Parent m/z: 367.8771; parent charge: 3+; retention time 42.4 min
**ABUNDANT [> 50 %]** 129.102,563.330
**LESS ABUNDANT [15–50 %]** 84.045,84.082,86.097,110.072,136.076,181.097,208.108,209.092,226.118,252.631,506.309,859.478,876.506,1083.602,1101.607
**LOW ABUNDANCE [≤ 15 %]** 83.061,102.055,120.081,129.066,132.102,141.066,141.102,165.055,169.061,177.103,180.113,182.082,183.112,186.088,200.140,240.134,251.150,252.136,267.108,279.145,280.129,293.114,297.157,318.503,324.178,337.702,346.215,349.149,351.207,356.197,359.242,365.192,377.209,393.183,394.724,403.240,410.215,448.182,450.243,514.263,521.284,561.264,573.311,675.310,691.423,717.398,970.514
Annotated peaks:
ion	m/z
y1 +L	132.102
y3 +RA	359.242
y4 +F	506.309
y5 +G	563.330
y6 +K	691.423
y6^2	346.215
y7^2 +N	403.240
y8 +A	876.506
b2 +QP	226.118
b3 +A	297.157
b8^2	450.243
b9 +A	970.514
y6-NH3^2	337.702
y7-NH3^2	394.724
y8-NH3	859.478
b2-H2O	208.108
b2-NH3	209.092
b3-H2O	279.145
b3-NH3	280.129
b4-H2O	393.183
b5-H2O	521.284
internal AN	186.088
Q-NH3 immonium	84.045
K-NH3 immonium	84.082
L/I immonium	86.097
F immonium	120.081
Best candidate: QPANKGFRAL (confidence 0.99)
PTMs: none
Molecular formula: C49H80N16O13
Precursor mass error: +0.4 ppm
Backbone bonds with an ion: 8 of 9
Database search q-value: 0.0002
Species: Homo sapiens
Observed mass: 1100.609 Da

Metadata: The sample comes from Homo sapiens. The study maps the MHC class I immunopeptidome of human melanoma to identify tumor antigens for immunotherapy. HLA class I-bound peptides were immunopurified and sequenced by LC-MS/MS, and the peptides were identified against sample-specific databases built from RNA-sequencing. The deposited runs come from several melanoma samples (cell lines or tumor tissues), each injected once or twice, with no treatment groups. Sample details: extract: MHC class I immunoprecipitated peptides. Undigested sample; no protease applied. The instrument in this experiment was orbitrap.